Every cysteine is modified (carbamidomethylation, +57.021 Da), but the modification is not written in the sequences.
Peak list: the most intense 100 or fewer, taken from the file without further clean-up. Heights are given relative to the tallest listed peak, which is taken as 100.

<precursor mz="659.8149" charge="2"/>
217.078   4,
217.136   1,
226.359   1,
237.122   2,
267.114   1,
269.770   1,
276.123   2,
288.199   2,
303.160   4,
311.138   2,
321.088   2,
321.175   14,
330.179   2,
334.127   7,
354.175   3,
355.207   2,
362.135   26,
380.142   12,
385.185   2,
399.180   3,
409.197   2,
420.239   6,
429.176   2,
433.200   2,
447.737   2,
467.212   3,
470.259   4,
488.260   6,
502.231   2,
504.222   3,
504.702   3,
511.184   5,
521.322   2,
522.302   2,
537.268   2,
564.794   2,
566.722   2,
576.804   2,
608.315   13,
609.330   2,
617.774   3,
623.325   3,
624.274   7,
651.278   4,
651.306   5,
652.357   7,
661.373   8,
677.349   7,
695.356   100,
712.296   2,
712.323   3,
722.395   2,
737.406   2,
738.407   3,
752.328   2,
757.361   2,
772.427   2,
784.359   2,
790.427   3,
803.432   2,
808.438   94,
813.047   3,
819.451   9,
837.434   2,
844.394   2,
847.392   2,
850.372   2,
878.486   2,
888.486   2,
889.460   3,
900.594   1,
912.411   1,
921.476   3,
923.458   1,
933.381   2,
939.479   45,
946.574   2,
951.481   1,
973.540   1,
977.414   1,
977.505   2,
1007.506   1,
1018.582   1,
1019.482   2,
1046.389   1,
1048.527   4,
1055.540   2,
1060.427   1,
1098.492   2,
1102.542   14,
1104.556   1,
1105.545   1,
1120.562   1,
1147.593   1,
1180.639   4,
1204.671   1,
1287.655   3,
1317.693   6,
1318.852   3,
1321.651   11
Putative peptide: DTYMLSSTVSSK
Chance of being right: 0.99
Mods: none
Calculated mass: 1317.6122 Da
Precursor mass error: +2.3 ppm
Explained intensity: 64%
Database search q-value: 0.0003
Protein's organism: Mus musculus
Peak assignments: 321.18 y3 | 420.24 y4 | 608.32 y6 | 695.36 y7 | 808.44 y8 | 939.48 y9 | 1102.54 y10 | 217.08 b2 | 380.14 b3 | 511.18 b4 | 624.27 b5 | 303.16 y3-H2O | 677.35 y7-H2O | 790.43 y8-H2O | 921.48 y9-H2O | 362.14 b3-H2O | 651.31 precursor-NH3²⁺

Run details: Sampled organism(s): Mus musculus. Sample conditions: material: sperm from caudal epididymis; time: 8 weeks old; multiplexed genotypes: Tmem232 knockout and wild type. The protein sample was treated with trypsin for digestion. Spectra were acquired on timsTOF Pro. Multiply charged fragments may be listed at their singly charged m/z, since the data were charge-deconvoluted.